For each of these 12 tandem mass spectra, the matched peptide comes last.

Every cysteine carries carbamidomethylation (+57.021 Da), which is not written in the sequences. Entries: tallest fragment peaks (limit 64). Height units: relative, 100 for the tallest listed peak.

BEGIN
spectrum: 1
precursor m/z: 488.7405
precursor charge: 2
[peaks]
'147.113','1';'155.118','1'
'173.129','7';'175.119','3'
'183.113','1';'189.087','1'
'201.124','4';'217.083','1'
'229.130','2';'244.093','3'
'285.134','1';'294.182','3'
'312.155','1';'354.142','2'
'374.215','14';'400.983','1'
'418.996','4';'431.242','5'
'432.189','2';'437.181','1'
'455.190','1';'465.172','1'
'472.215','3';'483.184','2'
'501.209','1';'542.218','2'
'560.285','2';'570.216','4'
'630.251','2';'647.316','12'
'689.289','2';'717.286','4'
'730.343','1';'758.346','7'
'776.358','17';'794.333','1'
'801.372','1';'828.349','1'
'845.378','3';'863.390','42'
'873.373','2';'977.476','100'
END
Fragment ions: {"147.113": "y1", "173.129": "a2", "183.113": "b2-H2O", "201.124": "b2", "294.182": "y2", "312.155": "b3-H2O", "354.142": "SEH internal", "431.242": "y3", "483.184": "ESEH internal", "501.209": "SEHF internal", "560.285": "y4", "647.316": "y5", "758.346": "y6-H2O", "776.358": "y6", "845.378": "y7-H2O", "863.390": "y7"}
Sequence: LSESEHFK
Chance of being right: 0.99

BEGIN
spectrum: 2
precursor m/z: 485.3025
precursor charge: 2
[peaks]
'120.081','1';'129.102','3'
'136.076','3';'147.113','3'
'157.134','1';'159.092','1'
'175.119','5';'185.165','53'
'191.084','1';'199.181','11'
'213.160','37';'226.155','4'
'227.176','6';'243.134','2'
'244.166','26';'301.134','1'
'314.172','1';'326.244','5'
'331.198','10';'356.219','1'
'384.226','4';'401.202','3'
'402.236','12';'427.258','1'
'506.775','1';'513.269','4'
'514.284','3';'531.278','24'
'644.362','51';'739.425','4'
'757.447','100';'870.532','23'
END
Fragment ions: {"129.102": "y1-H2O", "147.113": "y1", "185.165": "a2", "199.181": "LL-CO internal", "213.160": "b2", "226.155": "y2-H2O", "227.176": "LL internal", "243.134": "LE internal", "244.166": "y2", "314.172": "y3-NH3", "326.244": "b3", "331.198": "y3", "356.219": "LLE internal", "384.226": "y4-H2O", "401.202": "LEAS internal", "402.236": "y4", "427.258": "y8-NH3²⁺", "513.269": "y5-H2O", "531.278": "y5", "644.362": "y6", "757.447": "y7", "870.532": "y8"}
Sequence: VLLLEASPK
Chance of being right: 0.99

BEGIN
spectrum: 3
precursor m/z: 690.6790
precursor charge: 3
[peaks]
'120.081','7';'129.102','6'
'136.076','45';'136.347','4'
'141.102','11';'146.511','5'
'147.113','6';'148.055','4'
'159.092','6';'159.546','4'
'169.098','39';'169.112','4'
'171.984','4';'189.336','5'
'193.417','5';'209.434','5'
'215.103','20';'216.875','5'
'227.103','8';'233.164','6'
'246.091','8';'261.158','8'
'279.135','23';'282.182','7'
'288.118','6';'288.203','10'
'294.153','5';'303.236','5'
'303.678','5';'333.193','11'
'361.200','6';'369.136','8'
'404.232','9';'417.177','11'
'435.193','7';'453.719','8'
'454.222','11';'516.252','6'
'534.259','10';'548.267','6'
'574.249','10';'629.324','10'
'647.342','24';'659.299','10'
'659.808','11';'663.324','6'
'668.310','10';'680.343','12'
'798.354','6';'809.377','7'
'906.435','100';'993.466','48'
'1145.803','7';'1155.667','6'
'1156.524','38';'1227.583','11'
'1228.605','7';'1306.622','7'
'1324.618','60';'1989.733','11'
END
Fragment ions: {"120.081": "imm F", "129.102": "y1-H2O", "136.076": "imm Y", "141.102": "PA-CO internal", "147.113": "y1", "159.092": "imm W", "169.098": "PA internal", "215.103": "b2", "227.103": "PE internal", "233.164": "FI-CO internal", "261.158": "FI internal", "288.118": "DAT internal", "333.193": "y2", "404.232": "y3", "453.719": "y7²⁺", "516.252": "b5-H2O", "534.259": "b5", "574.249": "PEFEA internal", "629.324": "b6-H2O", "647.342": "b6", "663.324": "y5-NH3", "680.343": "y5", "809.377": "y6", "906.435": "y7", "993.466": "y8", "1156.524": "y9", "1227.583": "y10", "1306.622": "y11-H2O", "1324.618": "y11"}
Sequence: VDATFIVPAYSPEFEAWK
Chance of being right: 0.99

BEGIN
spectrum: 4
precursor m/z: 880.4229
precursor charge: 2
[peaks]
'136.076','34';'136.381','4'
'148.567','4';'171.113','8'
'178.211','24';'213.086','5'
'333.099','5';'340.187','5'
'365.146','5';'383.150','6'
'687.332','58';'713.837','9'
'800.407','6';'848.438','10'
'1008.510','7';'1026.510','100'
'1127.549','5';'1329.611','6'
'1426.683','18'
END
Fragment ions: {"136.076": "imm Y", "171.113": "b2", "213.086": "PD internal", "340.187": "PEL internal", "687.332": "y6", "713.837": "y13²⁺", "800.407": "y7", "1008.510": "y9-H2O", "1026.510": "y9", "1127.549": "y10", "1329.611": "y12", "1426.683": "y13"}
Sequence: AVYPDSTPELPENAEK
Chance of being right: 0.90

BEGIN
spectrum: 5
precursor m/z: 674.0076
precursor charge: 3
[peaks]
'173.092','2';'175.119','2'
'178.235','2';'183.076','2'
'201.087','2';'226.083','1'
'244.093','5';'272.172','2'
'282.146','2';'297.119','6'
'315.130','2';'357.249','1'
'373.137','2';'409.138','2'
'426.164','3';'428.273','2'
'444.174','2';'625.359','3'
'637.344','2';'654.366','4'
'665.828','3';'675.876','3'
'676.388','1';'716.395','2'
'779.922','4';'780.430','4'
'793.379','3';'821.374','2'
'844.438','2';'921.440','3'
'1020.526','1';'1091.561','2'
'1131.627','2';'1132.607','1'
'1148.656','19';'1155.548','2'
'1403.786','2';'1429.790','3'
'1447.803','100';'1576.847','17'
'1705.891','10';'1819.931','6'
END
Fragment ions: {"173.092": "a2", "175.119": "y1", "183.076": "b2-H2O", "201.087": "b2", "226.083": "NE-H2O internal", "244.093": "NE internal", "272.172": "y2", "297.119": "b3-H2O", "315.130": "b3", "373.137": "NEE internal", "426.164": "b4-H2O", "428.273": "y3", "444.174": "b4", "625.359": "y11²⁺", "637.344": "y5-NH3", "654.366": "y5", "675.876": "y12²⁺", "779.922": "y14-H2O²⁺", "780.430": "y14-H2O²⁺ iso1", "844.438": "y15-H2O²⁺", "1131.627": "y10-NH3", "1148.656": "y10", "1429.790": "y13-H2O", "1447.803": "y13", "1576.847": "y14", "1705.891": "y15", "1819.931": "y16"}
Sequence: EANEEPTTPVNAIPERPR
Chance of being right: 0.99

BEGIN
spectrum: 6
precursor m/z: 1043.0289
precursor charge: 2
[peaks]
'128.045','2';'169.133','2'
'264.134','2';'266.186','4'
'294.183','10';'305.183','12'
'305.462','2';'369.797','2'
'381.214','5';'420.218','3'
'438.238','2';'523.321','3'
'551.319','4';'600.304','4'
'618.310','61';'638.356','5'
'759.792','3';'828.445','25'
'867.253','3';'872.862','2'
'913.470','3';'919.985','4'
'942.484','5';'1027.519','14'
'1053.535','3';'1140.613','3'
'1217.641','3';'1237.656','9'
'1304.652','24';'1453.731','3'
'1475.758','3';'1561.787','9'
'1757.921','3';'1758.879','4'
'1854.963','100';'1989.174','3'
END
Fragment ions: {"294.183": "PPV internal", "305.183": "y3", "381.214": "PPVS internal", "438.238": "PPVSG internal", "551.319": "PPVSGI internal", "600.304": "y6-H2O", "618.310": "y6", "828.445": "y8", "942.484": "y9", "1304.652": "y12", "1561.787": "y15", "1757.921": "y17", "1854.963": "y18"}
Sequence: ETPPVSGISFQNPLPTDGTK
Chance of being right: 0.90

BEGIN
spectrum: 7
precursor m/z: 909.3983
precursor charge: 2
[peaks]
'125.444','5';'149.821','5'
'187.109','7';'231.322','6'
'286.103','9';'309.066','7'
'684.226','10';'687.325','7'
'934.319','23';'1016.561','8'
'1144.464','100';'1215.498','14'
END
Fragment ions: {"187.109": "b2", "684.226": "y5", "934.319": "y7", "1144.464": "y9", "1215.498": "y10"}
Sequence: SVTDSLAPISYCCGCK
Chance of being right: 0.90

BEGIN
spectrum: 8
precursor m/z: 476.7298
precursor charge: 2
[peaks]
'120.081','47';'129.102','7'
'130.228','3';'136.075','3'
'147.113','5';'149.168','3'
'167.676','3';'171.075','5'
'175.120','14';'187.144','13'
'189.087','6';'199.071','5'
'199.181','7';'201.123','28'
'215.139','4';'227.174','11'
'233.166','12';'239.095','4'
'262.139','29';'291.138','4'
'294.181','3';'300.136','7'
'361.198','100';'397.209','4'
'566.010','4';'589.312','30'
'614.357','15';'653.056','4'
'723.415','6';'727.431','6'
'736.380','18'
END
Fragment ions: {"120.081": "imm F", "175.120": "y1", "189.087": "a2", "199.071": "b2-H2O", "361.198": "y2", "589.312": "y4", "736.380": "y5"}
Sequence: ESFLDWR
Chance of being right: 0.90

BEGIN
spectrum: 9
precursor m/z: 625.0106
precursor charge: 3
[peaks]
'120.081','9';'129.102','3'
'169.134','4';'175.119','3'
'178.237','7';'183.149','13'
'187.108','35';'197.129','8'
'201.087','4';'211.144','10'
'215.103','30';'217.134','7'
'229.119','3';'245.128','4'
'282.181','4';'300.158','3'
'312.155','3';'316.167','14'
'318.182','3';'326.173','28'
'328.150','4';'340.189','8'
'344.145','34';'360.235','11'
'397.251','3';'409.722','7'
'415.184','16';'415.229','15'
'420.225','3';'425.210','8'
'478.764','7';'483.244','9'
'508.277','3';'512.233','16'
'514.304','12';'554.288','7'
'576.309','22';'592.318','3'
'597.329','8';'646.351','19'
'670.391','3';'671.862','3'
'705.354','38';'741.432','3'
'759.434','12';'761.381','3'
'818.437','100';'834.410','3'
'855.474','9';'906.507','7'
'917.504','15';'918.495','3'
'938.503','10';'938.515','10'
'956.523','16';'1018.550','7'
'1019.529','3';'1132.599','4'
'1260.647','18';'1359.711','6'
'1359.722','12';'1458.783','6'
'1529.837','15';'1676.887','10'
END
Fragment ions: {"120.081": "imm F", "169.134": "a2", "175.119": "y1", "197.129": "b2", "217.134": "PF-CO internal", "245.128": "PF internal", "316.167": "PFA internal", "318.182": "FAV internal", "360.235": "y3", "409.722": "y7²⁺", "415.229": "b4", "514.304": "b5", "576.309": "y5", "670.391": "b7", "671.862": "y13-NH3²⁺", "705.354": "y6", "741.432": "b8", "818.437": "y7", "855.474": "b9", "917.504": "y8", "938.515": "b10-H2O", "956.523": "b10", "1018.550": "y9", "1132.599": "y10", "1260.647": "y12", "1359.722": "y13", "1458.783": "y14", "1529.837": "y15", "1676.887": "y16"}
Sequence: VPFAVVGANTVIETDGKR
Chance of being right: 0.99

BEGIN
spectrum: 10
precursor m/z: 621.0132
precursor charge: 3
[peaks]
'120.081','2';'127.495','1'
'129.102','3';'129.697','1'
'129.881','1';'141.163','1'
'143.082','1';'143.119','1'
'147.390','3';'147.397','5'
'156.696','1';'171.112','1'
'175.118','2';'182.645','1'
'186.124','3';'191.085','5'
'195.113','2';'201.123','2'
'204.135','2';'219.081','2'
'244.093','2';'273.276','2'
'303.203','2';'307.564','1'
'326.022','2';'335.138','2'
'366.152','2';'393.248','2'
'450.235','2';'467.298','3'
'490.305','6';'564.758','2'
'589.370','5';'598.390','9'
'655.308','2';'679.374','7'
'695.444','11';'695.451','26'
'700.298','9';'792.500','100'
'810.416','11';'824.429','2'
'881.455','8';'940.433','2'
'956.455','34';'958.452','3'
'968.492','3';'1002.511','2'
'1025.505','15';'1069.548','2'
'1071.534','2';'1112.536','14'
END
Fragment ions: {"120.081": "b3-H2O²⁺", "129.102": "y1-H2O", "186.124": "y2-H2O", "195.113": "PP internal", "204.135": "y2", "244.093": "NE internal", "303.203": "y3", "393.248": "PPVV internal", "467.298": "b5", "490.305": "PPPVV internal", "589.370": "PPPVVV internal", "598.390": "y6", "695.444": "y7", "700.298": "PIMNED internal", "792.500": "y8", "956.455": "b9", "1069.548": "b10"}
Sequence: AGKPIMNEDIPPPVVVGK
Chance of being right: 0.90

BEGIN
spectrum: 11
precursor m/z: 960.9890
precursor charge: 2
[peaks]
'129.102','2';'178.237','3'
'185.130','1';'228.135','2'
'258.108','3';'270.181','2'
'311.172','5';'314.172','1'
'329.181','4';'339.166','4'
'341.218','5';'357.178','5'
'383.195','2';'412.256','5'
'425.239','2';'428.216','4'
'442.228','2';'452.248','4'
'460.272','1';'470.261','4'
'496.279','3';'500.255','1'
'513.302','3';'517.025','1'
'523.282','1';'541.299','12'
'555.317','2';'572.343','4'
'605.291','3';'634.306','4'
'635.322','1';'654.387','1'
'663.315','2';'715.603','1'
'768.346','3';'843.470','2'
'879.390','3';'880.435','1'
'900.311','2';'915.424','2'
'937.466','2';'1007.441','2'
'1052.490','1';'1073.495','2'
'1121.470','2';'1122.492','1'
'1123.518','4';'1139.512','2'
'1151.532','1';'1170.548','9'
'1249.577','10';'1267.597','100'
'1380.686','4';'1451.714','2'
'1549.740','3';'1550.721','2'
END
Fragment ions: {"129.102": "y1-H2O", "185.130": "LA internal", "228.135": "AGV internal", "258.108": "b3", "270.181": "GVL internal", "329.181": "a4", "339.166": "b4-H2O", "341.218": "AGVL internal", "357.178": "b4", "452.248": "b5-H2O", "470.261": "b5", "500.255": "y4-H2O", "513.302": "a6", "523.282": "b6-H2O", "541.299": "b6", "605.291": "y5", "634.306": "y11²⁺", "654.387": "b7", "663.315": "PPSAFY internal", "768.346": "y6", "915.424": "y7", "1073.495": "y9", "1170.548": "y10", "1249.577": "y11-H2O", "1267.597": "y11", "1380.686": "y12", "1451.714": "y13"}
Sequence: EAGVLAIPPSAFYSEQNK
Chance of being right: 0.99

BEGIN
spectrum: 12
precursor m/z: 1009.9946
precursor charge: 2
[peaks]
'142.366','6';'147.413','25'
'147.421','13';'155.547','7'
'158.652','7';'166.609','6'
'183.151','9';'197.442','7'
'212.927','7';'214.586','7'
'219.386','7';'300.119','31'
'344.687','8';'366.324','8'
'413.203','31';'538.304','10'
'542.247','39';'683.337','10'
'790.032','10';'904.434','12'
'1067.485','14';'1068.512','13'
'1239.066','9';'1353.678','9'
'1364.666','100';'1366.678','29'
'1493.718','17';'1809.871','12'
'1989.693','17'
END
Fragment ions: {"183.151": "a2", "300.119": "PSD internal", "413.203": "b4", "538.304": "y4", "542.247": "PSDLE internal", "904.434": "y7", "1067.485": "y8", "1364.666": "y11", "1366.678": "b12", "1493.718": "y12"}
Sequence: LPSDLEPTVYHNDLYSR
Chance of being right: 0.90

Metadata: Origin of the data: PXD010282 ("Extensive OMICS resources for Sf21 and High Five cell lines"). Species in the dataset: Spodoptera frugiperda and Trichoplusia ni. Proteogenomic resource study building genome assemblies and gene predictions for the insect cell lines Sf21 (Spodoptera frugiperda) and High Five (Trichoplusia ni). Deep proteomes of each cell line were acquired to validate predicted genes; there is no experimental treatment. Digest: trypsin. Charge deconvolution was applied to those fragments whose charge was readable.